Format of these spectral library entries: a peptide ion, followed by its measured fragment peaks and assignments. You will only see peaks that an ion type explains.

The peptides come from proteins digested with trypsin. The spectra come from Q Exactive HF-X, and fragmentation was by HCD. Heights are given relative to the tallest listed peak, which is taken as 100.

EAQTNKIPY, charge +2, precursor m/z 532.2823
101.072	8	imm Q
102.057	6	a1
136.077	6	imm Y
173.094	10	a2
183.079	6	b2-18
201.089	11	b2
279.137	100	y2
329.150	2	b3
344.199	7	internal-TNK
356.236	4	internal-NKI
412.187	4	b4-18
423.235	4	y7-18^2
457.282	10	internal-TNKI
526.233	2	b5-18
654.328	2	b6-18
655.316	2	b6-17
672.342	4	b6
757.431	3	a7
767.414	19	b7-18
785.424	18	b7
How sure: 0.95

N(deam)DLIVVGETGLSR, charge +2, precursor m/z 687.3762
102.057	6	imm E
173.131	10	internal-LS-28
175.123	8	y1
185.167	9	internal-IV-28
199.183	8	internal-LI-28
201.126	13	internal-LS
213.163	12	internal-IV
227.178	11	internal-LI
231.064	24	b2
316.155	23	a3
344.149	79	b3
429.243	13	a4
432.261	6	y4
457.234	38	b4
528.310	11	a5
533.311	13	y5
556.306	23	b5
719.377	80	y7
818.447	83	y8
917.516	100	y9
1030.603	21	y10
How sure: 0.98

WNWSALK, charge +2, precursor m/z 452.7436
129.104	28	y1-18
130.088	24	y1-17
147.115	39	y1
159.094	100	imm W
242.189	3	y2-18
260.200	15	y2
273.138	5	a2
284.107	20	b2-17
301.133	12	b2
327.149	7	internal-WSA-18
331.238	9	y3
345.160	6	internal-WSA
418.271	27	y4
444.232	4	precursor-17^2
604.354	27	y5
701.372	6	y6-17
718.397	33	y6
How sure: 0.99